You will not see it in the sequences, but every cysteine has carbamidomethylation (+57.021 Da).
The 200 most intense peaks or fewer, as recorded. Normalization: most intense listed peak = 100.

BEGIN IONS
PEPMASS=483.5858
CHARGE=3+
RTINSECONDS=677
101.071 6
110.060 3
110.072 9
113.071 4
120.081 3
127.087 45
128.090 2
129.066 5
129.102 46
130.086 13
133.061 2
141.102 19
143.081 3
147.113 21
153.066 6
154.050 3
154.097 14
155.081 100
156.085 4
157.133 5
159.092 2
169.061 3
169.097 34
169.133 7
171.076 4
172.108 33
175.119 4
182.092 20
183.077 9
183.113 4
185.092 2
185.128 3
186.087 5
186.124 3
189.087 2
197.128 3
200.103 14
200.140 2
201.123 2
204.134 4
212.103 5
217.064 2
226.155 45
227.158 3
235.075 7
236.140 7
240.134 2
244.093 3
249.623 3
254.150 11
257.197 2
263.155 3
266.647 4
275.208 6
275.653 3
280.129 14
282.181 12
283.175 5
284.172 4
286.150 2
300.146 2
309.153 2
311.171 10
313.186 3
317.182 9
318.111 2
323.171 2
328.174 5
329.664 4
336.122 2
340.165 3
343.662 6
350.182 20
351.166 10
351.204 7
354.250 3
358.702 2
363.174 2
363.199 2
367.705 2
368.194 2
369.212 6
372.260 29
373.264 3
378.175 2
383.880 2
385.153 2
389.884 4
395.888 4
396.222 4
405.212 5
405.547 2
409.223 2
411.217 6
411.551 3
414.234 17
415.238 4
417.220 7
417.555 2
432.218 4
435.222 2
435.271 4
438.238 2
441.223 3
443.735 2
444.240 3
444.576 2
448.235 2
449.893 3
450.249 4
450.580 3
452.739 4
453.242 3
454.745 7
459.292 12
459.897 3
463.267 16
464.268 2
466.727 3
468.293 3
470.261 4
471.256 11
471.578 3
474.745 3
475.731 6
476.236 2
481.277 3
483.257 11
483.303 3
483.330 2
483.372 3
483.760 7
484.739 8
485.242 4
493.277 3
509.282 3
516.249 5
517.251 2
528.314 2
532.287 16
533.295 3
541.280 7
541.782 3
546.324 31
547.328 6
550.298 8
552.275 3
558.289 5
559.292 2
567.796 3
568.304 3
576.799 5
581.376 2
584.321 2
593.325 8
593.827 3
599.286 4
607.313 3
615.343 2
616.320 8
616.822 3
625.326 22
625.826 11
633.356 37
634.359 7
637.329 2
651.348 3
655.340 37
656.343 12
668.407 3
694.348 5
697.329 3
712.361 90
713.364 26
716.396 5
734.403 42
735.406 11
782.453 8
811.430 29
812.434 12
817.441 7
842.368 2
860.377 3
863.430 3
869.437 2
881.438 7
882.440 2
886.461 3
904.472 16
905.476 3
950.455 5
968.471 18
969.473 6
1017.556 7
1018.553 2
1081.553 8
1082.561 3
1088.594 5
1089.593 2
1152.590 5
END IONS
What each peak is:
a1+: 101.07
y1-H2O+: 129.10
y1-NH3+: 130.09
y1+: 147.11
a2+: 172.11
b2-H2O+: 182.09
b2-NH3+: 183.08
b2+: 200.10
int(APA): 240.13
y2-H2O+: 257.20
y2+: 275.21
b3-NH3+: 280.13
int(PAL): 282.18
int(SPK): 313.19
y6++: 317.18
int(SM[+15.9949]T-H2O): 318.11
int(SM[+15.9949]T): 336.12
b4-H2O+: 350.18
b4-NH3+: 351.17
y3-H2O+: 354.25
y7-H2O++: 358.70
y7++: 367.71
b4+: 368.19
int(PALS): 369.21
y3+: 372.26
y3+ isotope: 373.26
y8-CH4SO++: 409.22
y12+++: 417.22
y12+++ isotope: 417.56
y8-H2O++: 432.22
y8++: 441.22
y4+: 459.29
b5-H2O+: 463.27
b5-H2O+ isotope: 464.27
y9-H2O++: 475.73
y9-H2O++ isotope: 476.24
b5+: 481.28
y10-CH4SO++: 509.28
int(PALSM[+15.9949]): 516.25
int(PALSM[+15.9949]) isotope: 517.25
y5-H2O+: 528.31
y10++: 541.28
y10++ isotope: 541.78
y5+: 546.32
y5+ isotope: 547.33
b6-H2O+: 550.30
y11-H2O++: 567.80
y11++: 576.80
y12-CH4SO++: 593.33
y12-CH4SO++ isotope: 593.83
y6-H2O+: 615.34
y12++: 625.33
y12++ isotope: 625.83
y6+: 633.36
y6+ isotope: 634.36
b7-CH4SO+: 651.35
b7-H2O+: 697.33
y7-H2O+: 716.40
y7+: 734.40
y7+ isotope: 735.41
y8-CH4SO+: 817.44
y8-H2O+: 863.43
y8+: 881.44
y8+ isotope: 882.44
y9-CH4SO+: 904.47
y9-CH4SO+ isotope: 905.48
y9-H2O+: 950.46
y9+: 968.47
y9+ isotope: 969.47
y10-CH4SO+: 1017.56
y10-CH4SO+ isotope: 1018.55
y10+: 1081.55
y10+ isotope: 1082.56
y11-CH4SO+: 1088.59
y11-CH4SO+ isotope: 1089.59
y11+: 1152.59
Possible identities:
1) QAPALSM[+15.9949]TSSSPKK: 99%
Mass error: +1.0 ppm
Cleavages seen: 12 of 13
Measured neutral mass: 1447.736 Da
Order not fixed by the main ion series: Q1-A2
Apparently also in the isolation window: GQNSLALHK [z=2] - b2+ 186.09, y2+ 284.17, y4+ 468.29, y5+ 581.38, y6+ 668.41, y7+ 782.45

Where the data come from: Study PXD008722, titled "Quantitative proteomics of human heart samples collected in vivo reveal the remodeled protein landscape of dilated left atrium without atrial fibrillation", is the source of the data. Organism(s): Homo sapiens. Tissue homogenized, TCA precipitated, reduced/alkylated, Lys-C/trypsin in-solution digest, C18 SepPak desalting, high-pH reversed-phase prefractionation into 12 fractions; nano-LC C18 1 h gradient, Q Exactive HF, positive ESI, data-dependent Top12 HCD. Sample conditions: material: right atrium biopsy; clinical group: mitral valve regurgitation; fraction: 1. The protease here was trypsin. Fragmentation = HCD.